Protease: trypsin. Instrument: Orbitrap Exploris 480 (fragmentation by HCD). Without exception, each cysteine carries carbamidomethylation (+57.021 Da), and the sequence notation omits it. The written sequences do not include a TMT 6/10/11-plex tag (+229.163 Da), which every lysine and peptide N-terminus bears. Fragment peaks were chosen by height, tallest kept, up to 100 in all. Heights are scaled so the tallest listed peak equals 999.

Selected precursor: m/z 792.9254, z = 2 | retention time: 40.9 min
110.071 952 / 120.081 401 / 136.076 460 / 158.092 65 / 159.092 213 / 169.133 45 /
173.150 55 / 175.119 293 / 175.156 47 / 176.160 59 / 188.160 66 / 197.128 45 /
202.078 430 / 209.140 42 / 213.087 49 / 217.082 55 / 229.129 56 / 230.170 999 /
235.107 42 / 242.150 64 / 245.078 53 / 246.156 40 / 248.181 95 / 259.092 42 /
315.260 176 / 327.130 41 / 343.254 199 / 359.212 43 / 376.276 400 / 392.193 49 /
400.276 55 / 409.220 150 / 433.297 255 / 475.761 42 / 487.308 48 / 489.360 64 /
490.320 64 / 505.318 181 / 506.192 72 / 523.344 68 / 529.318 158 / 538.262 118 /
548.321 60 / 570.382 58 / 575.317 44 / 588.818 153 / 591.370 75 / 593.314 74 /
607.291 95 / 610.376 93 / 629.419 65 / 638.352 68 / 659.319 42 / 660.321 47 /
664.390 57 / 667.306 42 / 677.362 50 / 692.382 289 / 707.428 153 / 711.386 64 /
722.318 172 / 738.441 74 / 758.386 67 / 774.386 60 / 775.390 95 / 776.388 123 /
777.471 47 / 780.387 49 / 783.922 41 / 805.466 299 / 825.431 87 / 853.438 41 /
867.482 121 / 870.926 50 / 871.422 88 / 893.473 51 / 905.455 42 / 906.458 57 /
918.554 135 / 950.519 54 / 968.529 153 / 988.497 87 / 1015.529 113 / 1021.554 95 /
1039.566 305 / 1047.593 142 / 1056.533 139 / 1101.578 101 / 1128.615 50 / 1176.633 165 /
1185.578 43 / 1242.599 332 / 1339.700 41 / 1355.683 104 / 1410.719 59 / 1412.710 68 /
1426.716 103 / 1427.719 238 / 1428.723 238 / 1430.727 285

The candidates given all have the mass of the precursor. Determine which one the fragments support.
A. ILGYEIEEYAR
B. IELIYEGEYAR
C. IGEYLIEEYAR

Choice C (IGEYLIEEYAR).

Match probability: 99%
Ion assignments:
* 136.076 = imm(Y)
* 158.092 = y1-NH3
* 175.119 = y1
* 229.129 = y2-NH3
* 230.170 = whole tag
* 246.156 = y2
* 315.260 = a1
* 343.254 = b1
* 392.193 = y3-NH3
* 400.276 = b2
* 409.220 = y3
* 529.318 = b3
* 538.262 = y4
* 664.390 = a4
* 667.306 = y5
* 692.382 = b4
* 777.471 = a5
* 780.387 = y6
* 783.922 = precursor-H2O^2+
* 805.466 = b5
* 893.473 = y7
* 918.554 = b6
* 1047.593 = b7
* 1056.533 = y8
* 1176.633 = b8
* 1185.578 = y9
* 1242.599 = y10
* 1339.700 = b9